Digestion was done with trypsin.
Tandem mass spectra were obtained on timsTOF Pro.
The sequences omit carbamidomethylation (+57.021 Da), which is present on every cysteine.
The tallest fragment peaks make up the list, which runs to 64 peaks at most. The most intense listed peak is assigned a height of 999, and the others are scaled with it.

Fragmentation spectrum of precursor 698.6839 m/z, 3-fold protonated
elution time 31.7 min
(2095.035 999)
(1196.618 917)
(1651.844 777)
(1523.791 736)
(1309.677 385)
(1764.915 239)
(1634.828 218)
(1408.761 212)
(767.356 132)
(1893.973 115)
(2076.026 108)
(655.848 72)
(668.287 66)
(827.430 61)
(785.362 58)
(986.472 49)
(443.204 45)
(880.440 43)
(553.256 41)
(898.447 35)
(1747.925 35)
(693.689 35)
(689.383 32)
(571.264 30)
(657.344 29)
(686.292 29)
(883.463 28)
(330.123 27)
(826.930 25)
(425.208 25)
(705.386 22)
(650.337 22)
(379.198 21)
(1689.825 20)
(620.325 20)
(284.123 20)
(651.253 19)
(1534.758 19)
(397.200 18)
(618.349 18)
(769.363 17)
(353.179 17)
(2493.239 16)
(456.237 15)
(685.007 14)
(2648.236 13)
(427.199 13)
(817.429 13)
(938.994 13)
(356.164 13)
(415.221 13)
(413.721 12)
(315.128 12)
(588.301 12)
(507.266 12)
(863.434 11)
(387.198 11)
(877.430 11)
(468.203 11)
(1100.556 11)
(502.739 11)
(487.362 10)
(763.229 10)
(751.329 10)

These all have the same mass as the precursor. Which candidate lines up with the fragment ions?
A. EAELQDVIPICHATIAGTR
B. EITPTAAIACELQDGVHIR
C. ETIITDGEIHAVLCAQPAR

Option A. Matched b and y fragment ions: 14 for A, 1 for B and 1 for C.

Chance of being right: 0.99
Assignments: 330.12 (b3), 387.20 (y4-NH3), 413.72 (y8²⁺), 425.21 (b4-H2O), 443.20 (b4), 553.26 (b5-H2O), 571.26 (b5), 618.35 (y6), 668.29 (b6-H2O), 686.29 (b6), 689.38 (y7), 767.36 (b7-H2O), 785.36 (b7), 817.43 (y15-H2O²⁺), 880.44 (b8-H2O), 898.45 (b8), 938.99 (y17-NH3²⁺), 986.47 (y9), 1196.62 (y11), 1309.68 (y12), 1408.76 (y13), 1523.79 (y14), 1634.83 (y15-NH3), 1651.84 (y15), 1747.93 (y16-NH3), 1764.92 (y16), 1893.97 (y17)